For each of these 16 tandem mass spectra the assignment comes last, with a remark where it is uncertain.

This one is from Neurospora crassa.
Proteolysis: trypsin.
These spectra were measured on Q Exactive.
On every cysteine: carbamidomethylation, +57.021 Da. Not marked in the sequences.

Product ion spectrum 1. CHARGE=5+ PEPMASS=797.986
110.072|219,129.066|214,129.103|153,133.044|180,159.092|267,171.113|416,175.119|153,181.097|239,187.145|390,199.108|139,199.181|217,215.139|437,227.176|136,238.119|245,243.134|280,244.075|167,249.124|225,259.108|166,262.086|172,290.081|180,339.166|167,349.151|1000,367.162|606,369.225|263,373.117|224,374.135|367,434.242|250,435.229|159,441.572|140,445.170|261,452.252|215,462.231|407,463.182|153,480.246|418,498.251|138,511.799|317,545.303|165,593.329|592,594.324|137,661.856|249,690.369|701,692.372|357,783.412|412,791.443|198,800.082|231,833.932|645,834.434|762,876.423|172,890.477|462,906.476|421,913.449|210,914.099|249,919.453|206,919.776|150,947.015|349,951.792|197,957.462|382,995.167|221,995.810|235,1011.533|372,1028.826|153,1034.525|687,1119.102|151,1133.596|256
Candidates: {"EGPTLIECTIDQDDCSKELITWGHYVAAANARPPR isolated at M+2": "95%"}
Explained peaks: y1 at 175.119; y3 at 369.225; y10++ at 511.799; y11++ at 593.329; y12++ at 661.856; y12+++ at 441.572; y13++ at 690.369; y14++ at 783.412; y15++ at 833.932; y16++ at 890.477; y17++ at 947.015; y18++ at 1011.533; y20++ at 1119.102; y23+++ at 876.423; y25+++ at 957.462; y26+++ at 995.167; y27+++ at 1028.826; b5 at 498.251; y9-NH3 at 906.476; b4-H2O at 367.162; b5-H2O at 480.246; VA internal at 171.113; PT-H2O internal at 181.097; TL-CO internal at 187.145; PT internal at 199.108; LI-CO internal at 199.181; TL internal at 215.139; LI internal at 227.176; IE internal at 243.134; CT-H2O internal at 244.075; CT internal at 262.086; EC internal at 290.081; immonium H at 110.072; immonium C(cam) at 133.044; immonium W at 159.092; y15++ M+1 at 834.434

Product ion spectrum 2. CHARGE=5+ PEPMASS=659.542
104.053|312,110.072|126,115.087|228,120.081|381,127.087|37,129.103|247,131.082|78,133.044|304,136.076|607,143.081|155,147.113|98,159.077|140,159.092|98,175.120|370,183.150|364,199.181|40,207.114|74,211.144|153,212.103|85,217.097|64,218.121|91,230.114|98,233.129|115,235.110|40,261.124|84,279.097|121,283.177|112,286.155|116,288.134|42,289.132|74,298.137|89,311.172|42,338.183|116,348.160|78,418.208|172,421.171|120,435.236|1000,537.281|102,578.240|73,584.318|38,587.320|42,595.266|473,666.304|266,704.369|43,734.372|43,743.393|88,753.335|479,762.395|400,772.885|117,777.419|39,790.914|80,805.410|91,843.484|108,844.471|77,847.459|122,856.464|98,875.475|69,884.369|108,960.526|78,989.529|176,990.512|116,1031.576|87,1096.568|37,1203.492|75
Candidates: {"AAYDVTLKPHHSFLIKPIFSAAMSACPYR isolated at M+2": "90%"}
Explained peaks: y1 at 175.120; y2 at 338.183; y3 at 435.236; y3++ at 218.121; y4 at 595.266; y4++ at 298.137; y5 at 666.304; y6 at 753.335; y7 at 884.369; b2 at 143.081; b4 at 421.171; b7 at 734.372; b10 at 1096.568; b14++ at 790.914; b15++ at 847.459; y3-NH3 at 418.208; y4-NH3 at 578.240; b3-H2O at 288.134; a2 at 115.087; SA-CO internal at 131.082; SA internal at 159.077; PI-CO internal at 183.150; AY-CO internal at 207.114; PI internal at 211.144; SAA-H2O internal at 212.103; SAA internal at 230.114; PY-CO internal at 233.129; AY internal at 235.110; PY internal at 261.124; YD internal at 279.097; PIFSAA internal at 587.320; immonium M at 104.053; immonium H at 110.072; immonium F at 120.081; immonium C(cam) at 133.044; immonium Y at 136.076

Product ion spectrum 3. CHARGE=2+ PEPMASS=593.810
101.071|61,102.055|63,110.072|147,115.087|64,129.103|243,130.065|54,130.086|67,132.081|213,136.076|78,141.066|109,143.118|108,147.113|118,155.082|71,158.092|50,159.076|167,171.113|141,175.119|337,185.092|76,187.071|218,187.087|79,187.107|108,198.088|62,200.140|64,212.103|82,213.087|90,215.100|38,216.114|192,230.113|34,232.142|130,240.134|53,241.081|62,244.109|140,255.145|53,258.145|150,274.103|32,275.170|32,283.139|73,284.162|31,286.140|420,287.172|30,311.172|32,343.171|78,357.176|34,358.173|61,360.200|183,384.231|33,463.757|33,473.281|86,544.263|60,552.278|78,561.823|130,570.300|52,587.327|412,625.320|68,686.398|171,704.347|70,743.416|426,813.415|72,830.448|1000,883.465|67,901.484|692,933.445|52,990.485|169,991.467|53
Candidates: {"ADVASGVNIQGR": "99%"}
Explained peaks: y1 at 175.119; y2 at 232.142; y3 at 360.200; y4 at 473.281; y5 at 587.327; y6 at 686.398; y7 at 743.416; y8 at 830.448; y9 at 901.484; b2 at 187.071; b3 at 286.140; b4 at 357.176; y1-NH3 at 158.092; y3-NH3 at 343.171; y5-NH3 at 570.300; y8-NH3 at 813.415; y9-H2O at 883.465; a2 at 159.076; a3 at 258.145; VA-CO internal at 143.118; VA internal at 171.113; SGVN internal at 358.173; immonium Q at 101.071

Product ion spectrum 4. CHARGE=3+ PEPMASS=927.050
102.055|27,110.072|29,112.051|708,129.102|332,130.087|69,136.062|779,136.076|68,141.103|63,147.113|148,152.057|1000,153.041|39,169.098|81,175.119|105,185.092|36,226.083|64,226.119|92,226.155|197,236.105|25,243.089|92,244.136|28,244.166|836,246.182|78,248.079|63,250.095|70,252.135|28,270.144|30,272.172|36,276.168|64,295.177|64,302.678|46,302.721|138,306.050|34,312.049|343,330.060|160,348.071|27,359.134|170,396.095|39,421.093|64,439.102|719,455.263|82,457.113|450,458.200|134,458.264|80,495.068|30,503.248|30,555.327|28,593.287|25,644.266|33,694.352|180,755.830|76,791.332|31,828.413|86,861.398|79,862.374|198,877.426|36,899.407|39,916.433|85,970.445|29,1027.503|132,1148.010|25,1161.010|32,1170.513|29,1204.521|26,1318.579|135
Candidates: {"RGEDGEFAPSSANPS[Phospho]KPTS[Phospho]EAGSDPK isolated at M+1": "50%", "RGEDGEFAPSSANPS[Phospho]KPT[Phospho]SEAGSDPK isolated at M+1": "30%", "RGEDGEFAPSSANPS[Phospho]KPTSEAGS[Phospho]DPK isolated at M+1": "5%"}
Explained peaks for the first candidate: y1 at 147.113; y2 at 244.166; y5 at 503.248; b4 at 458.200; b6 at 644.266; b7 at 791.332; b8 at 862.374; b12 at 1204.521; b13 at 1318.579; y1-H2O at 129.102; y1-NH3 at 130.087; y2-H2O at 226.155; y10-H3PO4 at 970.445; immonium E at 102.055

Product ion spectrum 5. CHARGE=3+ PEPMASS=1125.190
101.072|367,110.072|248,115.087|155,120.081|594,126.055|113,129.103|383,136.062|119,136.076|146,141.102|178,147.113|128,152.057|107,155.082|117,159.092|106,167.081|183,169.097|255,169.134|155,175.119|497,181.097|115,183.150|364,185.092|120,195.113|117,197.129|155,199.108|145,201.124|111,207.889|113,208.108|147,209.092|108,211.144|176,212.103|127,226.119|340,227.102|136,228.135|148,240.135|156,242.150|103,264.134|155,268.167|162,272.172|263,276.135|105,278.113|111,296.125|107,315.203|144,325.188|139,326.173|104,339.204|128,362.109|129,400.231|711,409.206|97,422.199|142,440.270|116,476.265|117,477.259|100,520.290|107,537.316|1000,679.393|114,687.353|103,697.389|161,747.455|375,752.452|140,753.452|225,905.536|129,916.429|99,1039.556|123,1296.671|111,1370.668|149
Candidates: no confident match

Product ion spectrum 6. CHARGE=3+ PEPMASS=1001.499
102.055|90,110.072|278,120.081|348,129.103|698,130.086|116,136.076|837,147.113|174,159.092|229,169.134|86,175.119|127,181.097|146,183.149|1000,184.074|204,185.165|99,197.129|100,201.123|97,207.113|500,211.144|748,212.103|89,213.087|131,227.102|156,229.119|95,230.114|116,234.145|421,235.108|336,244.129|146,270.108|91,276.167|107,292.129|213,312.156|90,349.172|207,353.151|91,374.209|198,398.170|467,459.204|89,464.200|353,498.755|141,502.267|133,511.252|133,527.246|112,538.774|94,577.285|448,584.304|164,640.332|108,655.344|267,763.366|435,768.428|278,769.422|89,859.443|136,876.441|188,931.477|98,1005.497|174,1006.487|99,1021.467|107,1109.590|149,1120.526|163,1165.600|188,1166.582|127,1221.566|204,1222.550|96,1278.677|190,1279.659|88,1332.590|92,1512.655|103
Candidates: {"SFYLKGPETAALPIYQTDELWLDDSK isolated at M+2": "85%", "SFYLKGPETAALPIYQ[Deamidated]TDELWLDDSK isolated at M+1": "15%"}
Explained peaks for the first candidate: y1 at 147.113; y2 at 234.145; y3 at 349.172; y4 at 464.200; y5 at 577.285; y6 at 763.366; y7 at 876.441; y8 at 1005.497; y9 at 1120.526; y10 at 1221.566; b2 at 235.108; b3 at 398.170; b4 at 511.252; b11 at 1165.600; b12 at 1278.677; y1-H2O at 129.103; y1-NH3 at 130.086; y11-NH3 at 1332.590; b9-NH3 at 1006.487; b10-H2O++ at 538.774; a2 at 207.113; LP-CO internal at 183.149; LD-CO internal at 201.123; LP internal at 211.144; QT-H2O internal at 212.103; PE internal at 227.102; LD internal at 229.119; QT internal at 230.114; TAA internal at 244.129; YQ internal at 292.129; PIY internal at 374.209; PIYQ internal at 502.267; immonium E at 102.055; immonium F at 120.081; immonium Y at 136.076; immonium W at 159.092

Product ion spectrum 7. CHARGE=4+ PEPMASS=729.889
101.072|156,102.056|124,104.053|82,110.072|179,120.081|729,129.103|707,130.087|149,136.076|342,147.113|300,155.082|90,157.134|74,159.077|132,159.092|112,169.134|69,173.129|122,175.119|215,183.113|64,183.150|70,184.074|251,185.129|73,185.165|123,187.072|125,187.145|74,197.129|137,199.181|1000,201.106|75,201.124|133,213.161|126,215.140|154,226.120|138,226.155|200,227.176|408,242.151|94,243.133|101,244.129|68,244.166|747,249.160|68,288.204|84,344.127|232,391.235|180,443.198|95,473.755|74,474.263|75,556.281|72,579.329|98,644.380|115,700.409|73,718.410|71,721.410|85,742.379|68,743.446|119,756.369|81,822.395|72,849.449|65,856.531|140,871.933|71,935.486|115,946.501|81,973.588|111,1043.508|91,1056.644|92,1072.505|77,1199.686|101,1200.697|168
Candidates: {"LILSDKQSNEYPRPIDVPMDVLFPK isolated at M+2": "85%"}
Explained peaks: y1 at 147.113; y2 at 244.166; y3 at 391.235; y6 at 718.410; y7 at 849.449; y8 at 946.501; y8++ at 473.755; b2 at 227.176; b16++ at 935.486; y1-H2O at 129.103; y1-NH3 at 130.087; y2-H2O at 226.155; y6-H2O at 700.409; b10-NH3++ at 556.281; a2 at 199.181; VP-CO internal at 169.134; LS-CO internal at 173.129; LS-H2O internal at 183.113; VL-CO internal at 185.165; VP internal at 197.129; LS internal at 201.124; VL internal at 213.161; DK internal at 244.129; PMD internal at 344.127; DVPM internal at 443.198; immonium Q at 101.072; immonium E at 102.056; immonium M at 104.053; immonium F at 120.081; immonium Y at 136.076

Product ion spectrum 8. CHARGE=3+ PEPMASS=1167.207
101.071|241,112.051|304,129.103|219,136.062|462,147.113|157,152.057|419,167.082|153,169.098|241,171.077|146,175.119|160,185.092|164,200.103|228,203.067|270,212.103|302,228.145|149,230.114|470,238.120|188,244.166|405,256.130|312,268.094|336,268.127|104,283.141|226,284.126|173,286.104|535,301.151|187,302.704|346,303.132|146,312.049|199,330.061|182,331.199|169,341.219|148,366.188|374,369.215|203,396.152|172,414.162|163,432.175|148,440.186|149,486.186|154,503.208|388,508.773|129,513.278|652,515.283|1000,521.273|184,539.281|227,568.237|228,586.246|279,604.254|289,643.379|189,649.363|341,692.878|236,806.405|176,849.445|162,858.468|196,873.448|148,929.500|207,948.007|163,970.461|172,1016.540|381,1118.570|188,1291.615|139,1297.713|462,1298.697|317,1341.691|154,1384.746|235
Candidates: {"DSTQATPSALST[Phospho]PST[Phospho]PVNAQSPALSASQKPSSPK isolated at M+1": "15%", "DSTQATPSALS[Phospho]TPST[Phospho]PVNAQSPALSASQKPSSPK isolated at M+1": "15%", "DSTQATPSALS[Phospho]T[Phospho]PSTPVNAQSPALSASQKPSSPK isolated at M+1": "10%", "DSTQATPS[Phospho]ALST[Phospho]PSTPVNAQSPALSASQKPSSPK isolated at M+1": "10%"}
Explained peaks for the first candidate: y1 at 147.113; y2 at 244.166; y3 at 331.199; y5 at 515.283; y6 at 643.379; y8 at 858.468; y9 at 929.500; y10 at 1016.540; y10++ at 508.773; y13 at 1297.713; y13++ at 649.363; y14 at 1384.746; y14++ at 692.878; y17++ at 849.445; b2 at 203.067; b4 at 432.175; b5 at 503.208; b6 at 604.254; y1-H2O at 129.103; b3-H2O at 286.104; b4-H2O at 414.162; b5-NH3 at 486.186; b6-H2O at 586.246; PSA-H2O internal at 238.120; PSA internal at 256.130; TQA-H2O internal at 283.141; TQA internal at 301.151; PSAL internal at 369.215; immonium Q at 101.071

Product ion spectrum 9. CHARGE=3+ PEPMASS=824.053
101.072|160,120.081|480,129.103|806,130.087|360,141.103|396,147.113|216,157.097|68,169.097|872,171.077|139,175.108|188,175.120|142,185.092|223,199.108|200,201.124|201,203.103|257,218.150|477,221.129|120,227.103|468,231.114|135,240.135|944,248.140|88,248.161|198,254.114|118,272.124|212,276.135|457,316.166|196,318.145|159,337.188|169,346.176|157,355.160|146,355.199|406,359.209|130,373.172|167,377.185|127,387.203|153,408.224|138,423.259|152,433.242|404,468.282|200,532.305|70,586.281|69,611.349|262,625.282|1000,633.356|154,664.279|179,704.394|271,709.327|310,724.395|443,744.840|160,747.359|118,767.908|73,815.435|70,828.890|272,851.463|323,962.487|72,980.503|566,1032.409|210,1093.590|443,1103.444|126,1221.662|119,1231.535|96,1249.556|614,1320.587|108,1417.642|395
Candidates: {"TTSTFQFPAAPAPGSSEKSEDDAK isolated at M+1": "90%"}
Explained peaks: y1 at 147.113; y2 at 218.150; y6 at 664.279; y12 at 1249.556; y12++ at 625.282; y13 at 1320.587; y14 at 1417.642; y14++ at 709.327; y15++ at 744.840; y17++ at 828.890; b2 at 203.103; y1-H2O at 129.103; y1-NH3 at 130.087; y2-NH3 at 201.124; y12-H2O at 1231.535; b2-H2O at 185.092; b3-H2O at 272.124; b4-H2O at 373.172; a2 at 175.108; PAA internal at 240.135; FPA internal at 316.166; PAAP internal at 337.188; TFQ internal at 377.185; FPAA internal at 387.203; PAAPA internal at 408.224; PGSSEK internal at 586.281; immonium Q at 101.072; immonium F at 120.081

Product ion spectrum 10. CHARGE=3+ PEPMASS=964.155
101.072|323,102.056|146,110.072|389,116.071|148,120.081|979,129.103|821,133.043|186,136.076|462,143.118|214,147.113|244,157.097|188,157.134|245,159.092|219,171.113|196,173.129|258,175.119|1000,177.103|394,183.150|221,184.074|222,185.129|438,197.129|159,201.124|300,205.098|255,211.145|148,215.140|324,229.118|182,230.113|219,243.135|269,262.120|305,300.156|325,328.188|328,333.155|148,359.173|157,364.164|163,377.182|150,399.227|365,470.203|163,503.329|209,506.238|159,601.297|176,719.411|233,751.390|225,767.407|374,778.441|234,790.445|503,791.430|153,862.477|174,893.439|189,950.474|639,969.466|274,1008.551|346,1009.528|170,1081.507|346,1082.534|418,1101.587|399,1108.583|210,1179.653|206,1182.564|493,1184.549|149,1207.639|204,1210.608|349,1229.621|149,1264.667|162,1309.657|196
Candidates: {"GFGAYVRPLFVGQGSGLTMCASESLKR isolated at M+2": "90%", "GFGAYVRPLFVGQ[Deamidated]GSGLTMCASESLKR isolated at M+1": "5%"}
Explained peaks for the first candidate: y1 at 175.119; y4 at 503.329; y6 at 719.411; y7 at 790.445; y8 at 950.474; y9 at 1081.507; y10 at 1182.564; b2 at 205.098; b3 at 262.120; b4 at 333.155; b7 at 751.390; b10 at 1108.583; b11 at 1207.639; b12 at 1264.667; b23-H2O++ at 1184.549; a2 at 177.103; immonium Q at 101.072; immonium E at 102.056; immonium F at 120.081; immonium C(cam) at 133.043; immonium Y at 136.076

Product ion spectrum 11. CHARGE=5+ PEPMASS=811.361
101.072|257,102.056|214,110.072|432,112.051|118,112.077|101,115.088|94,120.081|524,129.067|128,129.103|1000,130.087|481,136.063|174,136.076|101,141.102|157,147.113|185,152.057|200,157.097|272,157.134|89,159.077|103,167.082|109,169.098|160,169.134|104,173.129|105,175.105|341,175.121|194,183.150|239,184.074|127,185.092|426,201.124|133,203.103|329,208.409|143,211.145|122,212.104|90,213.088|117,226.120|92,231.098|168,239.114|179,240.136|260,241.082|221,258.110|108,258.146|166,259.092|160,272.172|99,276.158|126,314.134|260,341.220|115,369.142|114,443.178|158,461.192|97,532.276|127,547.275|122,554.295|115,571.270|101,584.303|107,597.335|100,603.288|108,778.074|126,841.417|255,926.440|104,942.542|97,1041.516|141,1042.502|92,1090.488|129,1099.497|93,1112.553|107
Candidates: {"TTEEQPSEEKPLEEKPAEEETVHEDTSS[Phospho]EKAAEEK isolated at M+2": "20%", "TTEEQPSEEKPLEEKPAEEETVHEDTS[Phospho]SEKAAEEK isolated at M+2": "15%", "TTEEQPSEEKPLEEKPAEEET[Phospho]VHEDTSSEKAAEEK isolated at M+2": "10%", "TTEEQPSEEKPLEEKPAEEETVHEDT[Phospho]SSEKAAEEK isolated at M+2": "10%"}
Explained peaks for the first candidate: y1 at 147.113; y2 at 276.158; y5 at 547.275; b2 at 203.103; b4 at 461.192; b24+++ at 926.440; y1-H2O at 129.103; y1-NH3 at 130.087; y2-H2O at 258.146; y20-H3PO4++ at 1099.497; b2-H2O at 185.092; b3-H2O at 314.134; b4-H2O at 443.178; a2 at 175.105; immonium Q at 101.072; immonium E at 102.056; immonium H at 110.072

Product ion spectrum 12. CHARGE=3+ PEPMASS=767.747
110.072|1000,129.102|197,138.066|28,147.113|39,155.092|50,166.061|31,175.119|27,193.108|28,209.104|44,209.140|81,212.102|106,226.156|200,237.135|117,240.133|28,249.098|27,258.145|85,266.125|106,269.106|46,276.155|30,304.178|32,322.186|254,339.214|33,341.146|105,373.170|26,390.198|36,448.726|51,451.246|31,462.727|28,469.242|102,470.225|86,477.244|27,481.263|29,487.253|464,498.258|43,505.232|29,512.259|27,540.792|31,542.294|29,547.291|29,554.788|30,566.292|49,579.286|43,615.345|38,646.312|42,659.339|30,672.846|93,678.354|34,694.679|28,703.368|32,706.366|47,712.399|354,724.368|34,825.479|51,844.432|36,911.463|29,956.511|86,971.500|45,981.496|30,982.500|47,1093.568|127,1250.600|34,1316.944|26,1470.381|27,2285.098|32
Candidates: {"LAHQEVGHVHVHMIPKPNEK isolated at M+1": "99%"}
Explained peaks: y1 at 147.113; y2 at 276.155; y3 at 390.198; y4 at 487.253; y5 at 615.345; y6 at 712.399; y7 at 825.479; y8 at 956.511; y9 at 1093.568; y9++ at 547.291; b3 at 322.186; b5 at 579.286; b6 at 678.354; b9 at 971.500; b10++ at 554.788; b12++ at 672.846; y1-H2O at 129.102; y2-H2O at 258.145; y3-NH3 at 373.170; y4-H2O at 469.242; y4-NH3 at 470.225; y12-NH3++ at 706.366; y17-NH3++ at 981.496; b3-H2O at 304.178; b9-H2O++ at 477.244; AH internal at 209.104; HV-CO internal at 209.140; PN internal at 212.102; PK internal at 226.156; HV internal at 237.135; HQ internal at 266.125; HM internal at 269.106; PNE internal at 341.146; HVHM internal at 505.232; PKPNE internal at 566.292; immonium H at 110.072

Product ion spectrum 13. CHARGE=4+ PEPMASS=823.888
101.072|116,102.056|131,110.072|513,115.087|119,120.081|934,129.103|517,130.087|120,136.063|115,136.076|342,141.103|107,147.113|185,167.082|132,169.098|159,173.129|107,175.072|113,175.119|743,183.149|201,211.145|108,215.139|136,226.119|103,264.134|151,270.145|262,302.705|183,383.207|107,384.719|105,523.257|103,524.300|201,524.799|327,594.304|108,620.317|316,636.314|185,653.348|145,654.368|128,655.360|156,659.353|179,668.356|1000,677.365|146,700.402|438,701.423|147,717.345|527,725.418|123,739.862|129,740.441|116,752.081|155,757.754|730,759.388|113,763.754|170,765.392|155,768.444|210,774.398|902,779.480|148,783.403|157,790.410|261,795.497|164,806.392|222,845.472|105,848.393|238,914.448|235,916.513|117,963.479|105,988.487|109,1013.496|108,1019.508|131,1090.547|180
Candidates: {"SSLYGSRPAS[Phospho]PPSPPPVGSYHANVWPFSNR isolated at M+1": "65%", "SSLYGS[Phospho]RPASPPSPPPVGSYHANVWPFSNR isolated at M+1": "10%", "SSLYGSRPASPPS[Phospho]PPPVGSYHANVWPFSNR isolated at M+1": "10%"}
Explained peaks for the first candidate: y1 at 175.119; y4 at 523.257; y5 at 620.317; y6 at 806.392; y8 at 1019.508; y9 at 1090.547; y16++ at 914.448; b2 at 175.072; b3-H2O at 270.145; b10-H3PO4 at 988.487; VWP internal at 383.207; immonium H at 110.072; immonium F at 120.081; immonium Y at 136.076

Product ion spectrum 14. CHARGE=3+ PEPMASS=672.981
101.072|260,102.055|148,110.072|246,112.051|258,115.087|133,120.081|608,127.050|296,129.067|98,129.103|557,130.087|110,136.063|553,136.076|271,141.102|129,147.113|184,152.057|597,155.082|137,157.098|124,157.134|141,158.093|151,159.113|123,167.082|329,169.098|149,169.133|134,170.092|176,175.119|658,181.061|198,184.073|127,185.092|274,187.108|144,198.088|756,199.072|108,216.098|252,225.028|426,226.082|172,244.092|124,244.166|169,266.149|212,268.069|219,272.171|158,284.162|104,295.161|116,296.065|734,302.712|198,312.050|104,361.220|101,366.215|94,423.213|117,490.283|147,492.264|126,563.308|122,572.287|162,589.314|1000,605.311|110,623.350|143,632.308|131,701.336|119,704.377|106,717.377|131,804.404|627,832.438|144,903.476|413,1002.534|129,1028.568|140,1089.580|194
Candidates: {"SGAPSVS[Phospho]NFSVVSQPMSVR isolated at M+1": "45%", "S[Phospho]GAPSVSNFSVVSQPMSVR isolated at M+1": "25%", "SGAPS[Phospho]VSNFSVVSQPMSVR isolated at M+1": "20%"}
Explained peaks for the first candidate: y1 at 175.119; y3 at 361.220; y4 at 492.264; y5 at 589.314; y5++ at 295.161; y6 at 717.377; y7 at 804.404; y8 at 903.476; y9 at 1002.534; y10 at 1089.580; b3 at 216.098; y1-NH3 at 158.093; y5-NH3 at 572.287; b2-H2O at 127.050; b3-H2O at 198.088; PSV-H2O internal at 266.149; PSV internal at 284.162; immonium Q at 101.072; immonium F at 120.081

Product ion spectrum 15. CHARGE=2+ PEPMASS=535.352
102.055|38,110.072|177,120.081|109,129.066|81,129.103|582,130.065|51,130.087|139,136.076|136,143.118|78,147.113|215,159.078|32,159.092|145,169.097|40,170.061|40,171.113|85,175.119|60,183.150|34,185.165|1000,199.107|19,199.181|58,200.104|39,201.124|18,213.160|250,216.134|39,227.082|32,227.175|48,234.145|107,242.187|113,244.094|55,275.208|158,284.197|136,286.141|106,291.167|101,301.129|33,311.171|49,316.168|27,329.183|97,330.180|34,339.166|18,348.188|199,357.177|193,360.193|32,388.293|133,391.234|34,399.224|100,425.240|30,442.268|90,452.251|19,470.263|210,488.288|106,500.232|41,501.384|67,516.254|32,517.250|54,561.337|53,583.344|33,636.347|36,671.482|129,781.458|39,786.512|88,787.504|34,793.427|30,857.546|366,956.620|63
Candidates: {"LVADGLIIKK": "99%"}
Explained peaks: y1 at 147.113; y2 at 275.208; y3 at 388.293; y6 at 671.482; y7 at 786.512; y8 at 857.546; y9 at 956.620; b2 at 213.160; b3 at 284.197; b4 at 399.224; y1-H2O at 129.103; y1-NH3 at 130.087; a2 at 185.165; VA-CO internal at 143.118; VA internal at 171.113; LI-CO internal at 199.181; LI internal at 227.175; IK internal at 242.187; ADG internal at 244.094; VAD internal at 286.141; ADGL internal at 357.177

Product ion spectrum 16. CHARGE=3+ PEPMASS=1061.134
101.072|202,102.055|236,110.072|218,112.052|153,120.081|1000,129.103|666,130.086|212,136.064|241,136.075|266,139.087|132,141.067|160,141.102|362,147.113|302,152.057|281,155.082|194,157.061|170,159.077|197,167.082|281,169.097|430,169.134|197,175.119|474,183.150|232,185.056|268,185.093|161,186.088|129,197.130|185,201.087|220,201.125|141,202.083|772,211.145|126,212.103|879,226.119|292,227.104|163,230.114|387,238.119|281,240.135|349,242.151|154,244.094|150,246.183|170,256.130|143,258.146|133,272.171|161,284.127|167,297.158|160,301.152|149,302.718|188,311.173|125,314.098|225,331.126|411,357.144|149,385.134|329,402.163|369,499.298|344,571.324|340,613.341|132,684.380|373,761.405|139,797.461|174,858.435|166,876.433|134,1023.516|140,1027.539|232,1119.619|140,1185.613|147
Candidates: {"SNEAIDYEDMLERENSS[Phospho]IKDSIEGEVK isolated at M+1": "50%", "SNEAIDYEDMLERENS[Phospho]SIKDSIEGEVK isolated at M+1": "35%"}
Explained peaks for the first candidate: y1 at 147.113; y2 at 246.183; y7 at 761.405; y8 at 876.433; b2 at 202.083; b3 at 331.126; b4 at 402.163; y1-H2O at 129.103; y1-NH3 at 130.086; y18-H3PO4++ at 1023.516; b2-NH3 at 185.056; b3-NH3 at 314.098; b4-NH3 at 385.134; immonium E at 102.055; immonium Y at 136.075